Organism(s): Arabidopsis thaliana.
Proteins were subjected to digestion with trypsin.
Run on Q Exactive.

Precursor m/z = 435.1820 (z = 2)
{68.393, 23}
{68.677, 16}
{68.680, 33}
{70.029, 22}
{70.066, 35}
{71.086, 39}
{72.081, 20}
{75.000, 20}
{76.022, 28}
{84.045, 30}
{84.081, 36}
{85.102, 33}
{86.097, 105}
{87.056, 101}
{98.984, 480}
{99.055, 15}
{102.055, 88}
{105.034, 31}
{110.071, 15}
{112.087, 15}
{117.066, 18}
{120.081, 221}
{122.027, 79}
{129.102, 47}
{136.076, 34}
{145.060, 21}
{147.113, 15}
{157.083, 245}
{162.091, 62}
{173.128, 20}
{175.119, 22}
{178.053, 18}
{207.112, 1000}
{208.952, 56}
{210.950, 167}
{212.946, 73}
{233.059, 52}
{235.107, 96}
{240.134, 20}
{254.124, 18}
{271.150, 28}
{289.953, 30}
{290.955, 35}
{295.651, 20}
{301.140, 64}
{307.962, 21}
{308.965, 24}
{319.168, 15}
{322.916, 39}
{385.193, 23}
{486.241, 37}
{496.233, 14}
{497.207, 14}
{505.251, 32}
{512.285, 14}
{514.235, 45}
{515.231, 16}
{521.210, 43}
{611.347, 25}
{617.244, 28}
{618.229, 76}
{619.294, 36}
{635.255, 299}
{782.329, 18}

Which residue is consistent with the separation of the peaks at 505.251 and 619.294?
Difference 114.043, in line with asparagine (N) (residue mass 114.043).

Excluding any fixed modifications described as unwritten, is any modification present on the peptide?
No, none to report.

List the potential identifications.
SFNRNEC (99%)

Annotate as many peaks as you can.
84.045: Imm-E-H2O
87.056: Imm-N
102.055: Imm-E
112.087: Imm-R-NH3
120.081: Imm-F
122.027: y1
207.112: a2
233.059: y2-H2O
235.107: b2
271.150: int NR
385.193: int NRN
505.251: b4
514.235: int NRNE
521.210: y4
617.244: y5-H2O
618.229: y5-NH3
619.294: b5
635.255: y5
782.329: y6